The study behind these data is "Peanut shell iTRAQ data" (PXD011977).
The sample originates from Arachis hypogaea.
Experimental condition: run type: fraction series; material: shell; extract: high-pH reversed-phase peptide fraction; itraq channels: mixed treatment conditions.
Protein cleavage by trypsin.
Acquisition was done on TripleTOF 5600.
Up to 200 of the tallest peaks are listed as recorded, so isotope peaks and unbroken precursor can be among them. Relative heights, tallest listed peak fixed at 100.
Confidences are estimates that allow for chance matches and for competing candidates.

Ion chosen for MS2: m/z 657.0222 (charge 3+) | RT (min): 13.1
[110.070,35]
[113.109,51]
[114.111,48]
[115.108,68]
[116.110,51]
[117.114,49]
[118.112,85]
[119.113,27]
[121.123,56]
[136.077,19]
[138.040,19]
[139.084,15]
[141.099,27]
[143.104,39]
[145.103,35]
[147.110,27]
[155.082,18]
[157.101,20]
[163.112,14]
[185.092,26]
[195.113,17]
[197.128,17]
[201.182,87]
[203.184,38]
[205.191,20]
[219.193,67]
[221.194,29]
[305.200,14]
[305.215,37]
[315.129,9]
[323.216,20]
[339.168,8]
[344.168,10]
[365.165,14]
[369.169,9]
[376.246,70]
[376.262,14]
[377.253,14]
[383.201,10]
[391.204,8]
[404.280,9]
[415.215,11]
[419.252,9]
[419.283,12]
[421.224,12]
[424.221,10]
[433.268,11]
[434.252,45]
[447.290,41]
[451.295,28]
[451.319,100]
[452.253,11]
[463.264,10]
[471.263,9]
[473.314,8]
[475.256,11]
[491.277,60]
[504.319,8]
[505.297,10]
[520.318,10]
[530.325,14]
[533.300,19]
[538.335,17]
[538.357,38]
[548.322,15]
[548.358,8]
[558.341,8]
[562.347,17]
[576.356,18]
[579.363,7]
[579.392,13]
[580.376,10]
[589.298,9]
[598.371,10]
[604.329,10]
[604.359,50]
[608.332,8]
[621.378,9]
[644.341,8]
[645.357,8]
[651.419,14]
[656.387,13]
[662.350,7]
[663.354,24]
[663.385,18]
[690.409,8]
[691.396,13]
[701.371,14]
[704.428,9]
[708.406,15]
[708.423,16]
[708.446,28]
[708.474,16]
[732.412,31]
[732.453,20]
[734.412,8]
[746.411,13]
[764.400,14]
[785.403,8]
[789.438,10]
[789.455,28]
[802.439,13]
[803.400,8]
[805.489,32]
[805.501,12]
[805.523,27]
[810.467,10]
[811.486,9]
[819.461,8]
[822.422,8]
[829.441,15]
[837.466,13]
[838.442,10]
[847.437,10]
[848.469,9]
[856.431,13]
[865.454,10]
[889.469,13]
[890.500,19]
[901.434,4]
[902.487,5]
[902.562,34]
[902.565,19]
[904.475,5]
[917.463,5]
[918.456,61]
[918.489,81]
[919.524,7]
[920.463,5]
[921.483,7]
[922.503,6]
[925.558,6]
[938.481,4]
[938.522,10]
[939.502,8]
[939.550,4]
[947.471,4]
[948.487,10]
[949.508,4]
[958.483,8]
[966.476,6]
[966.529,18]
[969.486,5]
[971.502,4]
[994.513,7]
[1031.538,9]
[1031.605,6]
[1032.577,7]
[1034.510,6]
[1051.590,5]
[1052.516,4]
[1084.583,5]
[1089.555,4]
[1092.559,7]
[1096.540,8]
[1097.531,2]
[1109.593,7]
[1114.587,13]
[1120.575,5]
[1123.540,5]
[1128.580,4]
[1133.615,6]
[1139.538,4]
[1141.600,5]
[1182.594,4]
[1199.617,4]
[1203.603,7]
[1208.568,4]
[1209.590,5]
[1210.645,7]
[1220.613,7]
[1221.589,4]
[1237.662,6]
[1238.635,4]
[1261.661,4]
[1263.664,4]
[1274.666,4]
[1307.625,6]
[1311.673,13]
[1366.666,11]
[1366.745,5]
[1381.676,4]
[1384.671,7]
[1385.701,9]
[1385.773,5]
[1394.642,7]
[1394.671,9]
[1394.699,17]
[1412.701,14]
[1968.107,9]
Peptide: [+304.2054]-EGLQGELTEEQK[+304.2054] (confidence 99%)
Chemical formula: C70[13C]14H141N21[15N]2O30; Precursor error: -9.0 ppm; Explained intensity: 30%; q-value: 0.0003; Observed mass: 1968.045 Da
Peak identities: [(451.32, "y1"), (708.42, "y3"), (837.47, "y4"), (938.52, "y5"), (1051.59, "y6"), (1237.66, "y8"), (434.25, "b1"), (491.28, "b2"), (604.36, "b3"), (732.41, "b4"), (789.44, "b5"), (918.49, "b6"), (1261.66, "b9"), (562.35, "y2-NH3"), (690.41, "y3-H2O"), (691.40, "y3-NH3"), (819.46, "y4-H2O"), (921.48, "y5-NH3"), (1220.61, "y8-NH3"), (1114.59, "b8-H2O"), (576.36, "a3"), (704.43, "a4"), (315.13, "internal QGE"), (305.22, "cleaved tag"), (113.11, "reporter ion"), (114.11, "reporter ion"), (115.11, "reporter ion"), (116.11, "reporter ion"), (117.11, "reporter ion"), (118.11, "reporter ion"), (119.11, "reporter ion")]